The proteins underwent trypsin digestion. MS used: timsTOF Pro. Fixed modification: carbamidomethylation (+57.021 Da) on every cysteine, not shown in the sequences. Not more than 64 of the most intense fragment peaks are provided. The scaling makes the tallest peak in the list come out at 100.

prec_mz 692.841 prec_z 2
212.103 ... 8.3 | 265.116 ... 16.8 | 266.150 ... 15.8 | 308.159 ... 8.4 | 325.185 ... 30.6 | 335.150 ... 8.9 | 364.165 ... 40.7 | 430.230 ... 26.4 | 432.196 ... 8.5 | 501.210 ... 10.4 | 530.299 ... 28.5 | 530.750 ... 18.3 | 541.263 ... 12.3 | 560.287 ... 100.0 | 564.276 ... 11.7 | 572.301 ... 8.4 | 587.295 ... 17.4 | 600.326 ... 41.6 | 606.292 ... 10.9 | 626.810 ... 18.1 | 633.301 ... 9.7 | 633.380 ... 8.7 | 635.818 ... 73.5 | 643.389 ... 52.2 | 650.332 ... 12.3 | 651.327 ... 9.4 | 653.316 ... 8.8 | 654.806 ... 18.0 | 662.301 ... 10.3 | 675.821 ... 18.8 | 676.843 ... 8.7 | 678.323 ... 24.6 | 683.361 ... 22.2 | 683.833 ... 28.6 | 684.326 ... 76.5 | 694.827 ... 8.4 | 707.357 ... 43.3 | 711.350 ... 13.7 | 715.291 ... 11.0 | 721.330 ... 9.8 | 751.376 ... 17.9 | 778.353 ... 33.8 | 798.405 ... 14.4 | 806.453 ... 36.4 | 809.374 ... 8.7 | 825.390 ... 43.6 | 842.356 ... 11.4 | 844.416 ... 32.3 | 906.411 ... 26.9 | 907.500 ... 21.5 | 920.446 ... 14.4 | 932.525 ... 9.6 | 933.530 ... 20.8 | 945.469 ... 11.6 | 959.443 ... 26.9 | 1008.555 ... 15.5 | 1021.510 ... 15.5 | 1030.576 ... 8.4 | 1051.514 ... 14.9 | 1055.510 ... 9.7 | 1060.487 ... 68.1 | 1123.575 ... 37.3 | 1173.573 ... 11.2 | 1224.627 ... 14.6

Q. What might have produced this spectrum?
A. NPITDHFPVGCK (confidence 0.99)

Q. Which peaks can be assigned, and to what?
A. b2 212.10, b3-NH3 308.16, b3 325.19, y3 364.17, internal TDHF 501.21, y9 2+ 530.75, b5 541.26, y5 560.29, internal PITDH 564.28, y10 2+ 587.30, y11-H2O 2+ 626.81, y11 2+ 635.82, b6 678.32, precursor-H2O 2+ 683.83, precursor-NH3 2+ 684.33, y6 707.36, internal PITDHF 711.35, b7 825.39, y7 844.42, y8 959.44, b9 1021.51, y9 1060.49, y10 1173.57